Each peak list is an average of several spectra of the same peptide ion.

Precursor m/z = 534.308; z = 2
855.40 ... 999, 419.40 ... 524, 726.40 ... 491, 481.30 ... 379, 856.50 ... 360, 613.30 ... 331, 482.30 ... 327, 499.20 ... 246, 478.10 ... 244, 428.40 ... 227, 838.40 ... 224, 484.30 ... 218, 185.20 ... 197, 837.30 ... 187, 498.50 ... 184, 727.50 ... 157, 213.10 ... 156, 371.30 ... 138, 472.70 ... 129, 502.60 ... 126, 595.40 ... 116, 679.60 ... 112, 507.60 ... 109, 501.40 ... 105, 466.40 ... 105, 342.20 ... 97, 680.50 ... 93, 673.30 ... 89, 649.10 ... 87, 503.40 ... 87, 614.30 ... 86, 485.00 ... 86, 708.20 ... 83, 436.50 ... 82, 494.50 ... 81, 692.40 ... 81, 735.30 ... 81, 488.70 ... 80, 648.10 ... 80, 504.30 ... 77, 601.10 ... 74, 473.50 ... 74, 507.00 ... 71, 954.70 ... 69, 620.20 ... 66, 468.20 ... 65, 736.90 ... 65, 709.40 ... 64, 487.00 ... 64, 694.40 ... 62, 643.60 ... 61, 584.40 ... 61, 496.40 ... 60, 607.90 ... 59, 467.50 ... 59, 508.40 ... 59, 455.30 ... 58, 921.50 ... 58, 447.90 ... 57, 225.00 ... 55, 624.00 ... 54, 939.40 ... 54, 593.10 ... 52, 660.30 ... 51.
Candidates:
  LVELELSHK: 0.99
Molecular formula: C48H82N12O15
Calculated mass: 1066.6023 Da
Bonds covered: 6 of 8
Order not fixed by the main ion series: L1-V2, S7-H8
Ion assignments: 185.20: a2+, 213.10: b2+, 342.20: b3+, 371.30: y3+, 419.40: y7-H2O++, 428.40: y7++, 455.30: b4+, 484.30: y4+, 584.40: b5+, 613.30: y5+, 614.30: y5+ isotope, 726.40: y6+, 727.50: y6+ isotope, 838.40: y7-NH3+, 855.40: y7+, 856.50: y7+ isotope, 921.50: b8+

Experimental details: The sample was prepared from Schizosaccharomyces pombe. Frag. method: CID. The fragment scans are low resolution (about ±0.5 m/z).